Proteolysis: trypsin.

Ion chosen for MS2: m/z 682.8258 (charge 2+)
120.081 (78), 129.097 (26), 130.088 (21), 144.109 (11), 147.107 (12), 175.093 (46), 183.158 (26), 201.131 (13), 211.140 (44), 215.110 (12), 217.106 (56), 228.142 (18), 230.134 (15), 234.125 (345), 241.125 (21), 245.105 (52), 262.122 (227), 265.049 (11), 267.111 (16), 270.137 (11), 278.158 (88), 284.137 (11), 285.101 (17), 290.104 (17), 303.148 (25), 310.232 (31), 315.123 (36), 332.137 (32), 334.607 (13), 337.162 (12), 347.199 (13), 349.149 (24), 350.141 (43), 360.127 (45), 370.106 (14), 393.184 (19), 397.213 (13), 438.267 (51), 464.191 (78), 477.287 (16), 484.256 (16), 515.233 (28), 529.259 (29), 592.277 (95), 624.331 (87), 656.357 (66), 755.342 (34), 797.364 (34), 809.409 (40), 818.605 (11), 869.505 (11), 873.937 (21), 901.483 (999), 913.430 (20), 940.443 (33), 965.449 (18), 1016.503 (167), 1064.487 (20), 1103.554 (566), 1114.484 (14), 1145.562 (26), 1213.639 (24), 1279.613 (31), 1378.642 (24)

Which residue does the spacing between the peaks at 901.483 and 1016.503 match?
Gap: 115.020 | Match: aspartate (D) | Residue mass: 115.027

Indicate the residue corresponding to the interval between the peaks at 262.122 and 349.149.
With a residue mass of 87.032, serine (S) matches the gap of 87.027.

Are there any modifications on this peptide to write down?
No, none to report.

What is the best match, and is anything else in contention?
NFSDPIVQADMK (95%)

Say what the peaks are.
120.08 Imm-F | 130.09 y1-NH3 | 234.13 a2 | 262.12 b2 | 278.16 y2 | 349.15 b3 | 393.18 y3 | 592.28 y5 | 901.48 y8 | 1016.50 y9 | 1103.55 y10